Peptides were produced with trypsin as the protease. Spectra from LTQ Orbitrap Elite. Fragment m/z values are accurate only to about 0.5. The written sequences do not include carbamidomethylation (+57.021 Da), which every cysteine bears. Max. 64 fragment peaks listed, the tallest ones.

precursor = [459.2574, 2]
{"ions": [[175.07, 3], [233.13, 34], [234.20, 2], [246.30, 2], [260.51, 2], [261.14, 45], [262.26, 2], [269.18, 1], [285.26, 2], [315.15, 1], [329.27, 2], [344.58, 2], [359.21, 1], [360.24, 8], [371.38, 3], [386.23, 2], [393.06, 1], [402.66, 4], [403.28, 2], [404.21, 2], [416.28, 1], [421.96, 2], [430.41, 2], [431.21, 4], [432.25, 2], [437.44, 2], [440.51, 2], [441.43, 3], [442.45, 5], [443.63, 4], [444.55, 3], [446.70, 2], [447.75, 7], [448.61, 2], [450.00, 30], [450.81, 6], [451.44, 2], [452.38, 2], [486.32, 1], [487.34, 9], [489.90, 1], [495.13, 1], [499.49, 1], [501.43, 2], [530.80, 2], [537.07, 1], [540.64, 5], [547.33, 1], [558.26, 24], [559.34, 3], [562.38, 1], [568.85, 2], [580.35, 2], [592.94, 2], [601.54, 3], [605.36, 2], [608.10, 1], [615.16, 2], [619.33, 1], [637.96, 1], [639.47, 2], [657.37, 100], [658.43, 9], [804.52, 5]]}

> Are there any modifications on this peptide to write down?
No, there is none to report.

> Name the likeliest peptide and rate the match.
1. IFVAPGGEK | 95%

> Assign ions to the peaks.
233.13 -> a2 | 261.14 -> b2 | 329.27 -> y7++ | 360.24 -> b3 | 402.66 -> y8++ | 431.21 -> b4 | 450.00 -> parent-H2O++ | 487.34 -> y5 | 558.26 -> y6 | 559.34 -> y6 iso1 | 657.37 -> y7 | 658.43 -> y7 iso1 | 804.52 -> y8

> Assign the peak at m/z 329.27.
At m/z 329.27: y7++, corresponding to the last 7 residues (VAPGGEK), charge 2+.

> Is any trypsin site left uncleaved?
Zero.

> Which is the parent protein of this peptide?
Uncharacterized protein (Tb10.6k15.2510, Q38AG1), residues 141 to 149.

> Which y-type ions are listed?
y5, y6, y7 and y8.